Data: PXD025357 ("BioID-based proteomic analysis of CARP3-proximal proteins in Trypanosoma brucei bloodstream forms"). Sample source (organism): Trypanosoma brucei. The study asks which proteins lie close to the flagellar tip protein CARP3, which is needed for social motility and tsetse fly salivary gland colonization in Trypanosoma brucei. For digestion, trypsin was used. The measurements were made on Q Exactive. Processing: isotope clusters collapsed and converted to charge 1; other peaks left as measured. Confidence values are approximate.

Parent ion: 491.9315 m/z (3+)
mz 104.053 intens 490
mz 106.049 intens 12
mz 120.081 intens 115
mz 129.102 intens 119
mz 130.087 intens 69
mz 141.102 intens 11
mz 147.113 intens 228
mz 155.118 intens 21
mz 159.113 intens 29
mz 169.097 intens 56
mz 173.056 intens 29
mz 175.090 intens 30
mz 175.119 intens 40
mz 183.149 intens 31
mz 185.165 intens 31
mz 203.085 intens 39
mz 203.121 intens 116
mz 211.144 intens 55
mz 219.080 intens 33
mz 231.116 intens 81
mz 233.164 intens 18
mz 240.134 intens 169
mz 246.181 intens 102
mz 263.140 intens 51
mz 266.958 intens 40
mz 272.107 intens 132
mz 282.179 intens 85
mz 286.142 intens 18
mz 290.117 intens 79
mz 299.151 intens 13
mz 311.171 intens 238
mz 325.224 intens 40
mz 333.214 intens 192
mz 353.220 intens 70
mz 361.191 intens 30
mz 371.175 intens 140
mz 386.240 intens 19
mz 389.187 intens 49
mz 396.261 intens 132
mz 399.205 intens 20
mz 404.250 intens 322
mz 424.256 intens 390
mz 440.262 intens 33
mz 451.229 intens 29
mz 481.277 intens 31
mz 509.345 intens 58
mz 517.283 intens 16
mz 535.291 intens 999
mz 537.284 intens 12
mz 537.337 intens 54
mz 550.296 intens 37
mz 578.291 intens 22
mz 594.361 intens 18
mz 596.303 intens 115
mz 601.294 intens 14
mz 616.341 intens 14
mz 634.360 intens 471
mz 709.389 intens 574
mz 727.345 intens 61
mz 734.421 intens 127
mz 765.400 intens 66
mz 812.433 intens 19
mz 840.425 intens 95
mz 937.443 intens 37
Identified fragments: 147.113 (y1), 246.181 (y2), 333.214 (y3), 404.250 (y4), 535.291 (y5), 634.360 (y6), 765.400 (y7), 937.443 (y9), 211.144 (b2), 282.179 (b3), 353.220 (b4), 424.256 (b5), 537.337 (b6), 594.361 (b7), 709.389 (b8), 840.425 (b9), 129.102 (y1-H2O), 130.087 (y1-NH3), 386.240 (y4-H2O), 517.283 (y5-H2O), 183.149 (a2), 325.224 (a4), 396.261 (a5), 509.345 (a6), 812.433 (a9), 141.102 (internal PA-CO), 169.097 (internal PA), 173.056 (internal GD), 175.090 (internal MA-CO), 203.085 (internal MA), 203.121 (internal MV-CO), 231.116 (internal MV), 240.134 (internal PAA), 272.107 (internal MAS-H2O), 286.142 (internal LGD), 290.117 (internal MAS), 311.171 (internal PAAA), 389.187 (internal VMAS), 481.277 (internal PAAALG), 104.053 (Imm-M)
Best match: LPAAALGDMVMASVK (near certain)
Modified residues: none
Calculated monoisotopic mass: 1472.7731 Da
Precursor mass error: -0.3 ppm
Explained intensity: 85%
Protein match: 60S ribosomal protein L23, putative (Tb09.211.2630, Q38DP2)
Location: 51-65